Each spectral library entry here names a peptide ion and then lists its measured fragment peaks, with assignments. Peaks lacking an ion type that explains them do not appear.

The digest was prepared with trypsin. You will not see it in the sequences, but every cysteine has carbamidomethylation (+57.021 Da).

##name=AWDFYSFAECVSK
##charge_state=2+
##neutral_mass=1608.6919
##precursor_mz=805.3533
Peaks
(120.0809,22) = Imm-F
(129.1020,12) = y1-H2O+
(130.0859,3) = y1-NH3+
(133.0430,3) = Imm-C(cam)
(136.0757,19) = Imm-Y
(147.1125,5) = y1+
(159.0916,23) = Imm-W
(201.0878,3) = int(AE)
(216.1356,3) = y2-H2O+
(230.1288,65) = a2+
(234.1447,22) = y2+
(235.1078,11) = int(SF)
(258.1235,82) = b2+
(263.1026,6) = int(DF)
(283.1436,7) = int(FY-CO)
(302.1136,26) = int(WD)
(311.1372,3) = int(FY)
(333.2134,7) = y3+
(361.1177,7) = int(AEC)
(373.1505,100) = b3+
(426.1648,7) = int(DFY)
(449.1813,4) = int(WDF)
(492.2206,4) = a4+
(493.2428,38) = y4+
(520.2194,7) = b4+
(622.2875,22) = y5+
(693.3228,29) = y6+
(840.3973,27) = y7+
(927.4251,67) = y8+
(1090.4878,50) = y9+
(1219.5492,5) = y10-H2O+
(1352.5881,34) = y11+
Conf.: 0.99